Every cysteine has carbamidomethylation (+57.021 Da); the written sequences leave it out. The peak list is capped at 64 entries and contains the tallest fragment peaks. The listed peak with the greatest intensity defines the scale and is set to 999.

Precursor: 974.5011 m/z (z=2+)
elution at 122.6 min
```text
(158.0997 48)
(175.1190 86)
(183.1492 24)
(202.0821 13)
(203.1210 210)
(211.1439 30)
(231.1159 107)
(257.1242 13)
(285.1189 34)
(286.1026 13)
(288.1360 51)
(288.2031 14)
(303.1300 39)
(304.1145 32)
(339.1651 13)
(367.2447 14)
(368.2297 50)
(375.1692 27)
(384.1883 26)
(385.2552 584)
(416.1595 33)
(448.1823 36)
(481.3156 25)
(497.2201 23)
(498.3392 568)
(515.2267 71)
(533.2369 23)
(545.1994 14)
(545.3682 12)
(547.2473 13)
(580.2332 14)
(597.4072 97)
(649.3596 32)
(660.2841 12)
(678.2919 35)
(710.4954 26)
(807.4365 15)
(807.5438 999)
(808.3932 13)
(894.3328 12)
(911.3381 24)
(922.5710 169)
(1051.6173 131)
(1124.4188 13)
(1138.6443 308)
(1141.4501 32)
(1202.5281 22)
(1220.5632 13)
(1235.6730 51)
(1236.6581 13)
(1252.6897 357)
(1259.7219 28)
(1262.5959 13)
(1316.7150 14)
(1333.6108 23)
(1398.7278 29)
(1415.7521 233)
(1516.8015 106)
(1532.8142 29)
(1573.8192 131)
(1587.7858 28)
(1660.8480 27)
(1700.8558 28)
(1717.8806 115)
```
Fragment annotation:
175.1190: y1 +R
288.2031: y2 +I
385.2552: y3 +P
498.3392: y4 +L
597.4072: y5 +V
710.4954: y6 +L
807.5438: y7 +P
922.5710: y8 +D
1051.6173: y9 +E
1138.6443: y10 +S
1252.6897: y11 +N
1415.7521: y12 +Y
1516.8015: y13 +T
1573.8192: y14 +G
1660.8480: y15 +S
1717.8806: y16 +G
231.1159: b2 +MV
288.1360: b3 +G
375.1692: b4 +S
533.2369: b6 +GT
1141.4501: b11
367.2447: y3-H2O
368.2297: y3-NH3
481.3156: y4-NH3
1235.6730: y11-NH3
1398.7278: y12-NH3
1700.8558: y16-NH3
515.2267: b6-H2O
678.2919: b7-H2O
1124.4188: b11-NH3
203.1210: a2
183.1492: internal PL-CO
202.0821: internal NS
211.1439: internal PL
303.1300: internal GSGT
Interpretation: MVGSGTYNSEDPLVLPIR, 0.90
Mods: none
Theoretical neutral mass: 1946.9772 Da
Explained intensity: 89%
Cleavages seen: 16 of 17
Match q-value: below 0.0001
Organism: Bdellovibrio bacteriovorus
Neutral mass: 1946.988 Da
Residues whose order the peaks leave open: M1-V2

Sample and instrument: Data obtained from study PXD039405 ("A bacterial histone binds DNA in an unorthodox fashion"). Conditions of this sample: organism: Bdellovibrio bacteriovorus; material: cells; extract: whole cell extract; method: Q Exactive, HCD, 120 min gradient. Digestion enzyme: trypsin. Fragmentation by HCD.